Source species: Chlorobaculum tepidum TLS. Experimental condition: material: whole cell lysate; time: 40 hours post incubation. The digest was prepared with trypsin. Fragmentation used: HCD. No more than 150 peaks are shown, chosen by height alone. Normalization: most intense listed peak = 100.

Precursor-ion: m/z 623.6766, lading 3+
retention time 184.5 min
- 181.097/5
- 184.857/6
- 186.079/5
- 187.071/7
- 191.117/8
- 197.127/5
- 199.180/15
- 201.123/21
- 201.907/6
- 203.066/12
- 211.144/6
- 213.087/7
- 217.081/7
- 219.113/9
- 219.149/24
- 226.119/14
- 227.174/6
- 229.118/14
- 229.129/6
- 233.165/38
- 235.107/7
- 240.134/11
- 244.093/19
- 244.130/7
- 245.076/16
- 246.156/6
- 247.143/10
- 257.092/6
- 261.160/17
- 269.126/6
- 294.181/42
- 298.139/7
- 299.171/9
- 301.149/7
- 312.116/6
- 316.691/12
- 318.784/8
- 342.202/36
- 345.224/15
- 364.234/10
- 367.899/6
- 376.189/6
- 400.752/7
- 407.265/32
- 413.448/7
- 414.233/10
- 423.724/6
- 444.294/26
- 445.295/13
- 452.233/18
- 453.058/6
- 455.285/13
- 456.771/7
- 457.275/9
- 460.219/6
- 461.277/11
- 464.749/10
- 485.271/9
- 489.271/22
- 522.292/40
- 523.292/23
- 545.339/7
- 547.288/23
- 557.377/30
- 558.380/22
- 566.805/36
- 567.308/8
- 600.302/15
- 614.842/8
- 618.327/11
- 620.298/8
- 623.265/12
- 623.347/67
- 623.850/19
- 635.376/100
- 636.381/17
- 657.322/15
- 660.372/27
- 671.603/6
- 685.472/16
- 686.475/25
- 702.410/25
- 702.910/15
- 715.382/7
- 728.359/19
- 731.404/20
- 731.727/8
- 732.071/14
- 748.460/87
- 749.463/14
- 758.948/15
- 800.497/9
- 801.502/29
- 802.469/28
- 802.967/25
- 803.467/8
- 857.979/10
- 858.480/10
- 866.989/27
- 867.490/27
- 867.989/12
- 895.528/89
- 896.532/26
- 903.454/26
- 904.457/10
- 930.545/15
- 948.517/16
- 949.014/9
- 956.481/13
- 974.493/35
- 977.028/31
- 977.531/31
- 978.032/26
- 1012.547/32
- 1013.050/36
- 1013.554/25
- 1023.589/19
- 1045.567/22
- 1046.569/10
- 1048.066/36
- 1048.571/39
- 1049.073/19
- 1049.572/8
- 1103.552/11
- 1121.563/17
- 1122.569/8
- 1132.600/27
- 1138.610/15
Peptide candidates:
* FVKGDIADGAFLLDLFK (very high, 99%)
Modified residues: none
Calculated monoisotopic mass: 1868.0084 Da
Precursor error: -0.2 ppm
Explained intensity: 38%
Cleavages seen: 12 of 16
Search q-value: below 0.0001
Precursor neutral mass: 1868.008 Da
Labelled peaks:
635.376,y5+
895.528,y7+
748.460,y6+
294.181,y2+
522.292,y4+
342.202,internal-LLD
974.493,b10+
407.265,y3+
660.372,b6+
896.532,y7+ 13C
903.454,b9+
219.149,a2+
547.288,b5+
523.292,y4+ 13C
489.271,internal-FLLD
731.404,b7+
1023.589,y9+
244.093,internal-ADG
452.233,b9++
636.381,y5+ 13C
1121.563,b11+
1138.610,y10+
749.463,y6+ 13C
455.285,internal-LLDL
956.481,b10-H2O+
1103.552,b11-H2O+
247.143,b2+
414.233,internal-KGDI
904.457,b9+ 13C
1122.569,b11+ 13C
301.149,internal-KGD
423.724,b8++
376.189,internal-DLF